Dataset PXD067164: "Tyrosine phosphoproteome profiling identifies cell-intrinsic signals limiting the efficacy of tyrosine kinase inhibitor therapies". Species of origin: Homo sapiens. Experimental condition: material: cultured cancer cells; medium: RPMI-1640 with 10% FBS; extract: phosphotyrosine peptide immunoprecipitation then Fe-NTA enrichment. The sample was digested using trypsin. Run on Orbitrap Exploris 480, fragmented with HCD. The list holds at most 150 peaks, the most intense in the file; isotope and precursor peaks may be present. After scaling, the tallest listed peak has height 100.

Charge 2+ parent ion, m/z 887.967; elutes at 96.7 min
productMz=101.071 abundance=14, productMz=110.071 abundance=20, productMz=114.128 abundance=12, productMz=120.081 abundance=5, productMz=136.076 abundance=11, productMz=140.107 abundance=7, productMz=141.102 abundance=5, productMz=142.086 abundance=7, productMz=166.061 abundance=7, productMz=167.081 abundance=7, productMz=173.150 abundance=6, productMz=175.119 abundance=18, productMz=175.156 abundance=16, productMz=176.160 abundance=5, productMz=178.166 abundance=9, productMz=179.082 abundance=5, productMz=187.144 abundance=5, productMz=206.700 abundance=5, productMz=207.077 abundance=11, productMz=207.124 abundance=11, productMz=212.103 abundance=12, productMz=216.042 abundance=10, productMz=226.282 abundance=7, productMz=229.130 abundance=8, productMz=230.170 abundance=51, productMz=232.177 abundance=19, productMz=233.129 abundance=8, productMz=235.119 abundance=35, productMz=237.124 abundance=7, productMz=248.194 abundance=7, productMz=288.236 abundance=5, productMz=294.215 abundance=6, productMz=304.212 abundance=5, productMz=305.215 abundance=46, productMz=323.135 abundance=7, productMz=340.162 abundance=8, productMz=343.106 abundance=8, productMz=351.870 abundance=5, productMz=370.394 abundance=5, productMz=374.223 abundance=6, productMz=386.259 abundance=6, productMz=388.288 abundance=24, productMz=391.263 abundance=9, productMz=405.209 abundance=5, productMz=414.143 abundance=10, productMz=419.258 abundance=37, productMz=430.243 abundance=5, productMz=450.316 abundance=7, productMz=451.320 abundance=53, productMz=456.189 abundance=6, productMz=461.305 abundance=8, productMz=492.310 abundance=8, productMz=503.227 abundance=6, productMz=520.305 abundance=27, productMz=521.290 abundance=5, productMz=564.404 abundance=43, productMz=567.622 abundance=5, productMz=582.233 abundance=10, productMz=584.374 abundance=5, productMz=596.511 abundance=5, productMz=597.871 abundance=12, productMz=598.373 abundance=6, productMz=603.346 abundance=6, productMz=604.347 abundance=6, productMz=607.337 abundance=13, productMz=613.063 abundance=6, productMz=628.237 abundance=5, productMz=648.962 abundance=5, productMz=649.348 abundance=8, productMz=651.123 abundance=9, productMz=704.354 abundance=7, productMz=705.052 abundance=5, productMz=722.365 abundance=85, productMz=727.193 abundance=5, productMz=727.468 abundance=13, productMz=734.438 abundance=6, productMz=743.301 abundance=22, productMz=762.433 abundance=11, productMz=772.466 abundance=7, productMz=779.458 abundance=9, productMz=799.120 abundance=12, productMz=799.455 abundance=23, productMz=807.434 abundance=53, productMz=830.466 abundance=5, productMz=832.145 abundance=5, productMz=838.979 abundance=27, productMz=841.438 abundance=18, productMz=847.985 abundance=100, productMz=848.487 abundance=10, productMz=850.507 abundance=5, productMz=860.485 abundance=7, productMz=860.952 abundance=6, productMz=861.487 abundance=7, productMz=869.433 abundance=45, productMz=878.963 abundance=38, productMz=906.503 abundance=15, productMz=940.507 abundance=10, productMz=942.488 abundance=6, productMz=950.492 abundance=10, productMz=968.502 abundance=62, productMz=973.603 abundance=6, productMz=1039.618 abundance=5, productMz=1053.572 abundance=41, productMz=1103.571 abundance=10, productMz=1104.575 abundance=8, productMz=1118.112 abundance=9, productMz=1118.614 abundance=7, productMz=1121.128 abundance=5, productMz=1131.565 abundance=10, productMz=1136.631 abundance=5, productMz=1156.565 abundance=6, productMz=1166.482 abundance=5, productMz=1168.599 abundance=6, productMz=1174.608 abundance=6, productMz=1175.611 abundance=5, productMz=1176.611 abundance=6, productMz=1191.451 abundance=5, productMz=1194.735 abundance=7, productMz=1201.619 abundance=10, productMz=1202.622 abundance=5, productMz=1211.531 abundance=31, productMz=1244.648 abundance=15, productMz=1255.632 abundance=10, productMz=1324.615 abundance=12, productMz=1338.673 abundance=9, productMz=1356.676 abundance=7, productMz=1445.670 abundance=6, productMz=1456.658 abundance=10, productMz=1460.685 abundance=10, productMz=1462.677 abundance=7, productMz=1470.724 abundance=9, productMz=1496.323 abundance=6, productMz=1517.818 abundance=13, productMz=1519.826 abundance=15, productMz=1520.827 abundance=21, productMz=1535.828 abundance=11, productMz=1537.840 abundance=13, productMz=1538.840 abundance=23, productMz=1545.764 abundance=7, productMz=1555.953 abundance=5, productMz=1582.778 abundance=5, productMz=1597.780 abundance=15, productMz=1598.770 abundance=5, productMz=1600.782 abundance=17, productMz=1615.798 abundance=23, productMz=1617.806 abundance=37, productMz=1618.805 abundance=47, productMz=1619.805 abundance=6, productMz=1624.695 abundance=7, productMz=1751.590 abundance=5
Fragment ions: 120.081: imm F; 136.076: imm Y; 216.042: imm Y(ph); 305.215: intact tag; 391.263: a1; 419.258: b1; 451.320: y1; 456.189: int. VY(ph)L; 492.310: a2; 520.305: b2; 564.404: y2; 607.337: b3; 704.354: b4-H2O; 722.365: b4; 807.434: y3; 838.979: precursor-H3PO4²⁺; 841.438: a5; 869.433: b5; 878.963: precursor-H2O²⁺; 906.503: y4; 940.507: a6; 950.492: b6-H2O; 968.502: b6; 1053.572: y5; 1168.599: y6; 1211.531: b7; 1255.632: y7; 1324.615: b8; 1338.673: y8-H2O; 1356.676: y8
Leading candidate: (tmtpro)-NTSDFVY(ph)LK(tmtpro) (almost certain)
Modified residues: a TMTpro tag on the N-terminus, phosphorylation on Y7 and a TMTpro tag on K9
Calculated mass: 1773.9199 Da
Share of listed intensity explained: 37%
Bonds covered: 8 of 8
Protein: Disks large homolog 1 (DLG1, Q12959)
Position in protein: 393-401
Species: Homo sapiens
Residues whose order the peaks leave open: none